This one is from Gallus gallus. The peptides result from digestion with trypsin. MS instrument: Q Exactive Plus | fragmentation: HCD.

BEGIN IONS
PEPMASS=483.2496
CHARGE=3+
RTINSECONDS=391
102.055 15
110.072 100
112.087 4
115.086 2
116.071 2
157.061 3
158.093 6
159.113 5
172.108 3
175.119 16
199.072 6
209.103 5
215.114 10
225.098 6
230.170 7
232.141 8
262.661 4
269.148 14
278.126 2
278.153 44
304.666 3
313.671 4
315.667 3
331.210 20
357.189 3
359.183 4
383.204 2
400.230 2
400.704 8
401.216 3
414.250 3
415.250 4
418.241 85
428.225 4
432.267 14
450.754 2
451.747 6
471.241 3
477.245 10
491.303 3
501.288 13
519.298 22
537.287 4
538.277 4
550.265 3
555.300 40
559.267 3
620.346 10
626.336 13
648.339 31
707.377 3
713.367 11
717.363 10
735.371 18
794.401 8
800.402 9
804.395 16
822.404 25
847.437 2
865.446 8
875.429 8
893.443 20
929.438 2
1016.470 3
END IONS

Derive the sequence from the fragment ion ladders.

Neutral precursor mass: 1446.727 Da, from m/z 483.2496 at charge 3+.

Reading the y ions from the C-terminus, with water plus a proton (19.018) as the start:
y1 175.119: +156.101 = R
y2 232.141: +57.022 = G
y3 331.210: +99.069 = V
y4 418.241: +87.031 = S
y5 555.300: +137.059 = H
y6 626.336: +71.036 = A
y7 713.367: +87.031 = S
y8 800.402: +87.035 = S
y9 929.438: +129.036 = E
y10 1016.470: +87.032 = S
Last y ion to whole peptide (MH+): 431.26 = perhaps T + T, after taking off the terminal +229.16

For the b series, read from the N-terminus and start from a proton (1.007):
b2 432.267: +431.260 = a gap that may be A + M, or T + T, after taking off the terminal +229.16 (this step gives no order)
b3 519.298: +87.031 = S
b4 648.339: +129.041 = E
b5 735.371: +87.032 = S
b6 822.404: +87.033 = S
b7 893.443: +71.039 = A

What the steps support is [431.260]SESSAHSVGR; they leave the rest open.

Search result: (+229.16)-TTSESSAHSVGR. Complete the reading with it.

(+229.16)-TT weighs 431.258, for the gap of 431.260.
The whole peptide comes to 1446.727 Da, against 1446.727 measured.

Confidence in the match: 0.99
Fragment matches:
imm(E): 102.055
imm(H): 110.072
imm(R-17): 112.087
y1-17: 158.093
y1: 175.119
internal AH: 209.103
y2-17: 215.114
internal HS: 225.098
cleaved tag: 230.170
y2: 232.141
y5-18^2: 269.148
y5^2: 278.153
y6-18^2: 304.666
y6^2: 313.671
y3: 331.210
y7^2: 357.189
y4-18: 400.230
y8^2: 400.704
y4-17: 401.216
b2-18: 414.250
y4: 418.241
b2: 432.267
precursor-18^3: 477.245
a3: 491.303
b3-18: 501.288
b3: 519.298
y5-18: 537.287
y5-17: 538.277
b9-18^2: 550.265
y5: 555.300
b9^2: 559.267
a4: 620.346
y6: 626.336
b4: 648.339
a5: 707.377
y7: 713.367
b5-18: 717.363
b5: 735.371
y8: 800.402
b6-18: 804.395
b6: 822.404
a7: 865.446
b7-18: 875.429
b7: 893.443
y9: 929.438
y10: 1016.470